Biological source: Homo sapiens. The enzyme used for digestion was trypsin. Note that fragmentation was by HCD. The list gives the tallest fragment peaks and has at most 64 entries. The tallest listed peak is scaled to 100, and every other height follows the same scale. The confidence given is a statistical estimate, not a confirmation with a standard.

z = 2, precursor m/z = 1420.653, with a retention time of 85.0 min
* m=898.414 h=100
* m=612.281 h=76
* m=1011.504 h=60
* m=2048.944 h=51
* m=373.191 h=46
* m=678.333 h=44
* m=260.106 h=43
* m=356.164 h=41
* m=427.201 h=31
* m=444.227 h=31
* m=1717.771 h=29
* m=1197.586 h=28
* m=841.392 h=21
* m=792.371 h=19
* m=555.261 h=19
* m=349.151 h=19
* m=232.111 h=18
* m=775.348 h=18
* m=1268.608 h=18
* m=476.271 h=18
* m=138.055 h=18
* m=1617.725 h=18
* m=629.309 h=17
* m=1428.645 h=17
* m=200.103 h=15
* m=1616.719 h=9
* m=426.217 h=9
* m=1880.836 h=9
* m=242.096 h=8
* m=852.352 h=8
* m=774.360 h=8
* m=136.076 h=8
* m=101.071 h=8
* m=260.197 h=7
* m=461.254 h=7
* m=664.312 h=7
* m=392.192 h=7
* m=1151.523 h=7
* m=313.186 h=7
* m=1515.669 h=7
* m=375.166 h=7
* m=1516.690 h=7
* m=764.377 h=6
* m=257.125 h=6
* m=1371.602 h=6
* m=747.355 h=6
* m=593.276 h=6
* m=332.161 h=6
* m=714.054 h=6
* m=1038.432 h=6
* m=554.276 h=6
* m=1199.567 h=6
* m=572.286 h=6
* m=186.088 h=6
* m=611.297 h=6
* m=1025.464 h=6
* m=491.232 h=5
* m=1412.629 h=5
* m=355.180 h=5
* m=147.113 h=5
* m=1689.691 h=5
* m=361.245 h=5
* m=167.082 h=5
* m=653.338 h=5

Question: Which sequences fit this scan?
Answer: QMLAQGYPAYTTSC(cam)AWLGYSDDTLK 0.99

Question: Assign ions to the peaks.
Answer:
  898.414 y8
  612.281 b6-NH3
  1011.504 y9
  2048.944 y18
  373.191 b3
  678.333 y6
  260.106 b2
  356.164 b3-NH3
  427.201 b4-NH3
  444.227 b4
  1717.771 y15
  1197.586 y10
  841.392 y7
  792.371 b7
  555.261 b5-NH3
  349.151 int. QGY
  232.111 a2
  775.348 b7-NH3
  1268.608 y11
  476.271 y4
  1617.725 y14 13C
  629.309 b6
  1428.645 y12
  200.103 int. AQ
  1616.719 y14
  426.217 b4-H2O
  1880.836 y16
  242.096 b2-H2O
  774.360 b7-H2O
  136.076 imm(Y)
  101.071 a1
  260.197 y2
  313.186 int. LAQ
  1515.669 y13
  764.377 a7
  257.125 int. AQG
  332.161 int. YPA
  554.276 b5-H2O
  572.286 b5
  186.088 int. QG
  611.297 b6-H2O
  355.180 b3-H2O
  147.113 y1
  361.245 y3

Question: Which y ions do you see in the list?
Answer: y1, y2, y3, y4, y6, y7, y8, y9, y10, y11, y12, y13, y14, y15, y16 and y18.

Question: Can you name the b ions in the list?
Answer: b2, b3, b4, b5, b6 and b7.

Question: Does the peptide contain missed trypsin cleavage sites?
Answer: Missed cleavages: none.